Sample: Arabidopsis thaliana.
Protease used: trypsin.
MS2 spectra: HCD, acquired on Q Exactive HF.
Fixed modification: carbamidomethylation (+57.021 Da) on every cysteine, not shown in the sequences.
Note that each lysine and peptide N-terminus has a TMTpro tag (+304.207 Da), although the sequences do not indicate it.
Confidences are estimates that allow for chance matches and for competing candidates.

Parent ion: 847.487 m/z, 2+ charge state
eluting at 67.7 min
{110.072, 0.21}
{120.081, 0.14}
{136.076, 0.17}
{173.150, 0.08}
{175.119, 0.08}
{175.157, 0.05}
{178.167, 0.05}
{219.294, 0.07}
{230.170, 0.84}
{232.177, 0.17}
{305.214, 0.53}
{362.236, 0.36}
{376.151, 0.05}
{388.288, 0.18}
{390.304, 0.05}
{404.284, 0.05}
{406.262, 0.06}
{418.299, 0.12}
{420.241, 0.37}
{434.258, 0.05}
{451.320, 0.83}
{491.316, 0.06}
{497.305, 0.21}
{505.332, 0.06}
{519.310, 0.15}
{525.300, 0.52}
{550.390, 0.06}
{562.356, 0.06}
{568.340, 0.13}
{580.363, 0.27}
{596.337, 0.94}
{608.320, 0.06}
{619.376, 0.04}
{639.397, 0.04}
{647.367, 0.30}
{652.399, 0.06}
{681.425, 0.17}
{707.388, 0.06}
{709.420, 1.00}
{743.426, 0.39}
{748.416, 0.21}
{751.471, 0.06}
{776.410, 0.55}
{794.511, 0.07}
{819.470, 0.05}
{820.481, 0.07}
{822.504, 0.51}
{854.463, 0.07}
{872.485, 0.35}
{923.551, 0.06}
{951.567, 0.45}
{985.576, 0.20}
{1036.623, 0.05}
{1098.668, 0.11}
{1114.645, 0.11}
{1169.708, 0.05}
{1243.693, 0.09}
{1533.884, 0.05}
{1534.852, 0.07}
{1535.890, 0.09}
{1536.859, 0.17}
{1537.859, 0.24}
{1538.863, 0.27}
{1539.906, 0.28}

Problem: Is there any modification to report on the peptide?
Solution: The answer is no.

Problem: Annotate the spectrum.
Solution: 451.320 y1+ +K, 580.363 y2+ +E, 743.426 y3+ +Y, 362.236 b1+ +G, 525.300 b2+ +Y, 596.337 b3+ +A, 709.420 b4+ +L, 822.504 b5+ +I, 562.356 y2-H2O+, 854.463 y4-H2O+, 497.305 a2+, 568.340 a3+, 681.425 a4+, 794.511 a5+, 136.076 Y immonium, 305.214 intact tag

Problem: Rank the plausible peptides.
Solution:
- GYALIEYEK	near certain, 99%

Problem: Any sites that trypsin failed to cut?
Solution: No, none.